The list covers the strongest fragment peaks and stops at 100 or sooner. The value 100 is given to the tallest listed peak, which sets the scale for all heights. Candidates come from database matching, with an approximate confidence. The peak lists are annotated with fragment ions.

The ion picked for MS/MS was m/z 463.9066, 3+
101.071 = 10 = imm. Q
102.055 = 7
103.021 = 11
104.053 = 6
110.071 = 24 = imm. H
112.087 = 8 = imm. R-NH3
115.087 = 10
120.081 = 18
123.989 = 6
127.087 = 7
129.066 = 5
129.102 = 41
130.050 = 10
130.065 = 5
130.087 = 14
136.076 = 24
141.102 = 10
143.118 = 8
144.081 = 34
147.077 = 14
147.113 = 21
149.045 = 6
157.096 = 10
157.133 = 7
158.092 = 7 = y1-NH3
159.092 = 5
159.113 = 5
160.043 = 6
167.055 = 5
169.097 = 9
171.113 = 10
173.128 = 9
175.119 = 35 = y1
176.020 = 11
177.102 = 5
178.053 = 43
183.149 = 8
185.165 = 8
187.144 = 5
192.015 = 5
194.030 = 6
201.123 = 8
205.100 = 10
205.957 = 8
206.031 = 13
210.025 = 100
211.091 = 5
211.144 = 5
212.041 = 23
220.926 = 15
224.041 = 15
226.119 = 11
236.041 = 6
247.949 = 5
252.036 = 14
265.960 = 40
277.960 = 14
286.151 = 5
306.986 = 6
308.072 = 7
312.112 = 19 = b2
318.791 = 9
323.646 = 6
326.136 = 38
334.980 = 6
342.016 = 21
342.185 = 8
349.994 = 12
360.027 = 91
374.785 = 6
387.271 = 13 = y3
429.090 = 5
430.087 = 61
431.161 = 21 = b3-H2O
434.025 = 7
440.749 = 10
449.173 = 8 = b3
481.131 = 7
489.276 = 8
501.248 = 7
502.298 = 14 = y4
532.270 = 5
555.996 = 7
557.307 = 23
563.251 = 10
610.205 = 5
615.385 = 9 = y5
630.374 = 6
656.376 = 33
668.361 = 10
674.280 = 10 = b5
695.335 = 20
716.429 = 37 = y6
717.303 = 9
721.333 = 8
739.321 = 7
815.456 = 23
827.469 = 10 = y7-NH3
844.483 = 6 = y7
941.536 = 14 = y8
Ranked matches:
1. HC(pam)HPQTLDVLR: 75%
Precursor neutral mass: 1388.698 Da

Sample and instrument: Digestion: trypsin. Fragment peaks have been charge-reduced to 1+ wherever their charge could be determined.